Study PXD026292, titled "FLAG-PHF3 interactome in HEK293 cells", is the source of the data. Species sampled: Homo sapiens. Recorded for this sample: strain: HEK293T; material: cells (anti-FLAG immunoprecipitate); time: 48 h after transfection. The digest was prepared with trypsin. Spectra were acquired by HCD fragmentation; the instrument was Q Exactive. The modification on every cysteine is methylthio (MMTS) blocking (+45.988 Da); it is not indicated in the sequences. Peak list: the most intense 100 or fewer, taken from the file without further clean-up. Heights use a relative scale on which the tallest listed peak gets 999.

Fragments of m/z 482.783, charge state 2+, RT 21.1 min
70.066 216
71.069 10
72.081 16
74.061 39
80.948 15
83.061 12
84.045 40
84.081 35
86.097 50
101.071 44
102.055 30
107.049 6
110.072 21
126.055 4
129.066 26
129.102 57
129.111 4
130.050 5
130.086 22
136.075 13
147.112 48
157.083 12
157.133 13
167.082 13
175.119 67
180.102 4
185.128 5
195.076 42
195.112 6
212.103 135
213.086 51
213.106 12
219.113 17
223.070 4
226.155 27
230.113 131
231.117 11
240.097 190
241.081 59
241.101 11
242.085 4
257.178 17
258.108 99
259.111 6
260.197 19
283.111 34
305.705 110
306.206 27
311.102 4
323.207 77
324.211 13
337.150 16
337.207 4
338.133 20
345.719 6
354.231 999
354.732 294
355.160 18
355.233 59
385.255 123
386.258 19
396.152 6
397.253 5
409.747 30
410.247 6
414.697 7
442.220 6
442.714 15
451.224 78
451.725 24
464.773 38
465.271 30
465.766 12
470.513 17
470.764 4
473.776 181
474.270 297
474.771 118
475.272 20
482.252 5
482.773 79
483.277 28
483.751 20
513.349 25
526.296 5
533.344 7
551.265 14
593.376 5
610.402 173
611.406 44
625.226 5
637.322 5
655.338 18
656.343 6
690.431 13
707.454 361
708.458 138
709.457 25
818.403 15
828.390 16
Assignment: QEPPKPLR (prob. 99%)
Theoretical neutral mass: 963.5502 Da; Explained intensity: 79%; Taxon: Homo sapiens
Peak annotations: [(175.119, "y1"), (385.255, "y3"), (513.349, "y4"), (257.178, "y4(2+)"), (610.402, "y5"), (305.705, "y5(2+)"), (707.454, "y6"), (354.231, "y6(2+)"), (258.108, "b2"), (355.160, "b3"), (593.376, "y5-NH3"), (690.431, "y6-NH3"), (345.719, "y6-NH3(2+)"), (409.747, "y7-H2O(2+)"), (240.097, "b2-H2O"), (241.081, "b2-NH3"), (337.150, "b3-H2O"), (338.133, "b3-NH3"), (101.071, "a1"), (230.113, "a2"), (473.776, "precursor-H2O(2+)"), (474.270, "precursor-NH3(2+)"), (195.112, "int(PP)"), (226.155, "int(PK)"), (323.207, "int(PPK)"), (533.344, "int(PPKPL)"), (70.066, "imm P"), (84.045, "imm E-H2O"), (84.081, "imm K-NH3"), (86.097, "imm L/I"), (102.055, "imm E"), (71.069, "imm P 13C"), (231.117, "a2 13C"), (241.101, "b2-H2O 13C"), (242.085, "b2-NH3 13C"), (259.111, "b2 13C"), (306.206, "y5(2+) 13C"), (324.211, "int(PPK) 13C"), (354.732, "y6(2+) 13C"), (355.233, "y6(2+) 13C2"), (386.258, "y3 13C"), (410.247, "y7-H2O(2+) 13C"), (474.771, "precursor-NH3(2+) 13C"), (475.272, "precursor-NH3(2+) 13C2"), (611.406, "y5 13C"), (708.458, "y6 13C"), (709.457, "y6 13C2")]